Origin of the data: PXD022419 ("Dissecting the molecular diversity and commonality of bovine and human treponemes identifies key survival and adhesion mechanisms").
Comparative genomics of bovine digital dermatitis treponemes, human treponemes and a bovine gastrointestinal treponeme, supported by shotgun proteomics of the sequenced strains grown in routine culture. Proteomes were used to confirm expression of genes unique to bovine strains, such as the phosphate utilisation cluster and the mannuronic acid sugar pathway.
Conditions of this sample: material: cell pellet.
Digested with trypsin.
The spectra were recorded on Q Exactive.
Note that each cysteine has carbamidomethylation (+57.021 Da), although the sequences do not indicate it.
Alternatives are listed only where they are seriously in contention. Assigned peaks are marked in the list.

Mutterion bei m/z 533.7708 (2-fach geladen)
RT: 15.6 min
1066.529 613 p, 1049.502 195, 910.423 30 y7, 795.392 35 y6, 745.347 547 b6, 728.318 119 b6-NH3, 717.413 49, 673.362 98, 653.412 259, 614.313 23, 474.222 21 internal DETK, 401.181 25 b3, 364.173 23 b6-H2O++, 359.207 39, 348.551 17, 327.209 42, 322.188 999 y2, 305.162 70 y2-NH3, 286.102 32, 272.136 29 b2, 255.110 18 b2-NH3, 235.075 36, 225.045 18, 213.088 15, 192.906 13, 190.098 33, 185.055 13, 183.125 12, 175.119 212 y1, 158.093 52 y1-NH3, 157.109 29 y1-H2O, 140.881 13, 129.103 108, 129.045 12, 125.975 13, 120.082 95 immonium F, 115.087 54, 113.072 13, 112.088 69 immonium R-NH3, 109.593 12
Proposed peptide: RDETKDFR, 0.99
Mods: none
Monoisotopic mass: 1065.5203 Da
Precursor error: +6.3 ppm
Explained intensity: 73%
Cleavages seen: 5 of 7
From protein: Uncharacterized protein (TPHV1_30160, A0A0B7GZ68)
Residues whose order the peaks leave open: T4-D6